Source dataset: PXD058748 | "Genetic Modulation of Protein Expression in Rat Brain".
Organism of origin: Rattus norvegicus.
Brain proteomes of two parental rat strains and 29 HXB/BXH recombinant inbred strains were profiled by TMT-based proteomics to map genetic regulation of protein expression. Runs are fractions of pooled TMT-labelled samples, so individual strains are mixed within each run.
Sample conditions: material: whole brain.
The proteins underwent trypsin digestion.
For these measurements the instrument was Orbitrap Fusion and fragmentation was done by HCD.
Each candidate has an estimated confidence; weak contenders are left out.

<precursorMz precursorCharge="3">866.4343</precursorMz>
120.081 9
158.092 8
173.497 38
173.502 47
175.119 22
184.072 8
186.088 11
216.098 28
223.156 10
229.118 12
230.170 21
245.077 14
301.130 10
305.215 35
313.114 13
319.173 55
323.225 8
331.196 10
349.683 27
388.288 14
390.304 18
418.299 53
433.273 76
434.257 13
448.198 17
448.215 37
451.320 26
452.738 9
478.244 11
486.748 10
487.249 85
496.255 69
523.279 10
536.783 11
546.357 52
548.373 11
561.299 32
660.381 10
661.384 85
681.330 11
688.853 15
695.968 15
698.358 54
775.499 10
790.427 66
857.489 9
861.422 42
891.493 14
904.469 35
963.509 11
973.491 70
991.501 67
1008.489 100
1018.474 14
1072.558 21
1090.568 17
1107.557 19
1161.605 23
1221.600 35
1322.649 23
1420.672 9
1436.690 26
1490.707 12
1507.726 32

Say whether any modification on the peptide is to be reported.
Yes. To be listed: a TMTpro tag on the N-terminus.

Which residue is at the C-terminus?
R, that is, arginine.

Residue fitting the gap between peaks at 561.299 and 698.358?
A difference of 137.059 is observed; it matches histidine (H), residue mass 137.059.

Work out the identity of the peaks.
175.119 [y1]; 319.173 [y3]; 448.215 [y4]; 561.299 [y5]; 698.358 [y6]; 349.683 [y6++]; 861.422 [y7]; 1008.489 [y8]; 1107.557 [y9]; 1221.600 [y10]; 1322.649 [y11]; 1436.690 [y12]; 1507.726 [y13]; 433.273 [b1]; 546.357 [b2]; 661.384 [b3]; 790.427 [b4]; 904.469 [b5]; 991.501 [b6]; 1090.568 [b7]; 1161.605 [b8]; 158.092 [y1-NH3]; 216.098 [y4-NH3++]; 681.330 [y6-NH3]; 1490.707 [y13-NH3]; 973.491 [b6-H2O]; 1072.558 [b7-H2O]; 963.509 [a6]; 186.088 [int. AN]; 229.118 [int. LD]; 245.077 [int. DE]; 301.130 [int. YH]; 448.198 [int. FYH]; 120.081 [imm F]; 305.215 [cleaved tag]

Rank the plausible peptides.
{"[+304.2071]-QLDENSVANTNVFYHIEGSR": "99%"}

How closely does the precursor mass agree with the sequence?
m/z (calc) = 866.4354; error = -1.2 ppm.